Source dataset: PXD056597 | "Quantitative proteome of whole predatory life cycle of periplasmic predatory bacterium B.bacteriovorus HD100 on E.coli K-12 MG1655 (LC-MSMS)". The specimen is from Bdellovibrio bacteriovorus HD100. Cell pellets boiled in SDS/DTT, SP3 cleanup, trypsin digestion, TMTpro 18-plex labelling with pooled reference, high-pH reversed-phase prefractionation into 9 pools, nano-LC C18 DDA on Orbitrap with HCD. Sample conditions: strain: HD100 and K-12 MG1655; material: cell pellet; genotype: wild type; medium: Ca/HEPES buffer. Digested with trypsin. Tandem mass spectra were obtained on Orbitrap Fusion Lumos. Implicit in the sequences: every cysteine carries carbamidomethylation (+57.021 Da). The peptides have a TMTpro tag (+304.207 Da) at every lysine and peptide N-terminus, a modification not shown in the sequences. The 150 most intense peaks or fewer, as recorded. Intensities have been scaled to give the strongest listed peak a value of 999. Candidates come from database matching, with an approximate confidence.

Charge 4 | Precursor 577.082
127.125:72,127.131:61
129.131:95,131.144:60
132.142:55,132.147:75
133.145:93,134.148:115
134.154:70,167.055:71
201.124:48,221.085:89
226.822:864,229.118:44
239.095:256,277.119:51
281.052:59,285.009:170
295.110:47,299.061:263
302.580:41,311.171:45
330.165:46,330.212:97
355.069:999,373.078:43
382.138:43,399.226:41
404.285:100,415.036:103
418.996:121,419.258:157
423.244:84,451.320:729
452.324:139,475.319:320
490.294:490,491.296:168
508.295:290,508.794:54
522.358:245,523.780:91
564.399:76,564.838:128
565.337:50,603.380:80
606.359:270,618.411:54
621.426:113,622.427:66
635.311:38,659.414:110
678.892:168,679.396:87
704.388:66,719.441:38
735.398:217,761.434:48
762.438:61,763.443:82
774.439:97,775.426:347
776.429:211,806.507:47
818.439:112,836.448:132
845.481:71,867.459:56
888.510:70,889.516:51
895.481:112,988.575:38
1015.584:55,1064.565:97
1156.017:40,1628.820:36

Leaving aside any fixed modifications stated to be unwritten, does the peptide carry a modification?
Modifications to report: none.

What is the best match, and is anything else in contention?
VAMETLDLLGLADHAK, high

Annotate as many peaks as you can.
- 127.125: tag reporter
- 127.131: tag reporter
- 129.131: tag reporter
- 131.144: tag reporter
- 132.142: tag reporter
- 132.147: tag reporter
- 133.145: tag reporter
- 134.148: tag reporter
- 134.154: tag reporter
- 330.165: internal TLD
- 330.212: y3++
- 399.226: internal DLLG
- 404.285: b1
- 423.244: y5++
- 451.320: y1
- 452.324: y1 isotope
- 475.319: b2
- 508.295: y7++
- 508.794: y7++ isotope
- 522.358: y2
- 564.838: y8++
- 565.337: y8++ isotope
- 606.359: b3
- 659.414: y3
- 678.892: y10++
- 679.396: y10++ isotope
- 735.398: b4
- 774.439: y4
- 818.439: b5-H2O
- 836.448: b5
- 845.481: y5
- 1015.584: y7
- 1064.565: b7

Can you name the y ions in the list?
y1, y2, y3, y4, y5, y7, y8 and y10.

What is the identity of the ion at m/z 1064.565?
You are looking at b7 at m/z 1064.565, which corresponds to the first 7 residues (VAMETLD), charge 1+.

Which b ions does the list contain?
b1, b2, b3, b4, b5 and b7.

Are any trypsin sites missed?
No missed cleavages.